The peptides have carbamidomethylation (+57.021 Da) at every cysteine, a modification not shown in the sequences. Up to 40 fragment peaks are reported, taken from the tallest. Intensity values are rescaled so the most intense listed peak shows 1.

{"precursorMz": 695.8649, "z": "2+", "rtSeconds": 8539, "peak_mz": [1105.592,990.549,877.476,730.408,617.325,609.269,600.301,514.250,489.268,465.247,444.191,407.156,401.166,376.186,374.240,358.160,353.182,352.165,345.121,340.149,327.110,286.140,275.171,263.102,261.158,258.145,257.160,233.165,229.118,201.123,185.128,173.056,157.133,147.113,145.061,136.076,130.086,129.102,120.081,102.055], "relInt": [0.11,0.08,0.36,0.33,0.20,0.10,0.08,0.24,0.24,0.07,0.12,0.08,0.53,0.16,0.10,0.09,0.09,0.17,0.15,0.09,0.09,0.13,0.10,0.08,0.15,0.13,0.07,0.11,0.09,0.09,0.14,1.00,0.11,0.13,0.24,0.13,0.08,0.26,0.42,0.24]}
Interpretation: (carb)-ELDLFLQDVQK, fairly high, 90%
Mods: carbamylation on the N-terminus
Calculated monoisotopic mass: 1389.7140 Da
Backbone bonds with an ion: 10 of 10
Protein's organism: Nematostella vectensis
Precursor neutral mass: 1389.715 Da
Residues whose order the peaks leave open: none
Assignments: Imm-E = 102.055, Imm-F = 120.081, y1-H2O = 129.102, y1-NH3 = 130.086, a1 = 145.061, y1 = 147.113, b1 = 173.056, internal LD-CO = 201.123, internal LD = 229.118, internal LF-CO = 233.165, y2-H2O = 257.160, a2 = 258.145, internal LF = 261.158, y2 = 275.171, b2 = 286.140, y3 = 374.240, internal DLF = 376.186, b3 = 401.166, y4 = 489.268, b4 = 514.250, y5-NH3 = 600.301, y5 = 617.325, y6 = 730.408, y7 = 877.476, y9 = 1105.592

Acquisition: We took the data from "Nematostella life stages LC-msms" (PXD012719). Biological source: Nematostella vectensis. enzyme=trypsin. Fragmentation was carried out by HCD, with Q Exactive as the instrument.